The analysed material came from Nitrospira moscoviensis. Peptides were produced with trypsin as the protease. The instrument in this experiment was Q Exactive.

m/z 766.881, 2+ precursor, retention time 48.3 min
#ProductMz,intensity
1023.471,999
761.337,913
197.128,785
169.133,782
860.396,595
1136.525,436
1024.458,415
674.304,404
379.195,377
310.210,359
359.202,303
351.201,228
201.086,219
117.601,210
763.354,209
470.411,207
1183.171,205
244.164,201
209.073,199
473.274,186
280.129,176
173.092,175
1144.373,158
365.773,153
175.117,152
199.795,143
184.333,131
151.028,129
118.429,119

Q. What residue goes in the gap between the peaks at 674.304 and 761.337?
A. The observed gap, 87.033, agrees with the residue mass of serine (S), 87.032.

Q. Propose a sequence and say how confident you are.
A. EAPVLYVSGEESPR [confident]

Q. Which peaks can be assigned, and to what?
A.
mz,ion
1023.471,y9
761.337,y7
197.128,int. PV
169.133,int. PV-CO
860.396,y8
674.304,y6
379.195,b4-H2O
310.210,int. PVL
359.202,y3
201.086,b2
473.274,int. PVLY
280.129,b3-H2O
173.092,a2
175.117,y1

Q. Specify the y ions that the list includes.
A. y1, y3, y6, y7, y8 and y9.